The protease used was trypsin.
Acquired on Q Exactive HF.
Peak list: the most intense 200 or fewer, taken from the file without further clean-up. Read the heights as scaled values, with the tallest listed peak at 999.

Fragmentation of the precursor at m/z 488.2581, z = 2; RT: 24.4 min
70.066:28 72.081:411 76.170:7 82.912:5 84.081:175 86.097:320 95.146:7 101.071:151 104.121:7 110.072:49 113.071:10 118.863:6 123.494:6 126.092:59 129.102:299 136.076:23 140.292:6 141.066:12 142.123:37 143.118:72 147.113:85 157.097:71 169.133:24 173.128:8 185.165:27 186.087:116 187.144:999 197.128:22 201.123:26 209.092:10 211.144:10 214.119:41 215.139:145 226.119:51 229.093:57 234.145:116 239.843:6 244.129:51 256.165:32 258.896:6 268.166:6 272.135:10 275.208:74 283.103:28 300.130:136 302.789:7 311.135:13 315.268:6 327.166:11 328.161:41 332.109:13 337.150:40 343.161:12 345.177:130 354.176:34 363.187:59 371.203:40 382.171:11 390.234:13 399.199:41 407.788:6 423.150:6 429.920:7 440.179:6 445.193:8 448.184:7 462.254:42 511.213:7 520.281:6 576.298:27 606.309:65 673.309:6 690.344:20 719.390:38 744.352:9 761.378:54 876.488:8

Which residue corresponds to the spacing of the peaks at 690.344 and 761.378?
The step is 71.034; alanine (A) has residue mass 71.037 and matches it.

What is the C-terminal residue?
Residue: lysine (K).

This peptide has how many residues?
The peptide has 9 residues.

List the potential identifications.
TLANNVESK (99%)

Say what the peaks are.
72.081 Imm-V, 84.081 Imm-K-NH3, 86.097 Imm-L/I, 129.102 y(1)-H2O, 147.113 y(1), 186.087 int AN, 187.144 a(2), 197.128 b(2)-H2O, 214.119 int NV, 215.139 b(2), 229.093 int NN, 234.145 y(2), 268.166 b(3)-H2O, 300.130 int ANN, 328.161 int NNV, 343.161 int NVE, 345.177 y(3)-H2O, 363.187 y(3), 399.199 int ANNV, 462.254 y(4), 576.298 y(5), 673.309 y(6)-NH3, 690.344 y(6), 744.352 y(7)-NH3, 761.378 y(7)

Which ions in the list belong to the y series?
y1, y2, y3, y4, y5, y6 and y7.

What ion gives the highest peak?
The signal at m/z 187.144 is annotated a(2): the first 2 residues (TL), charge 1+, minus CO.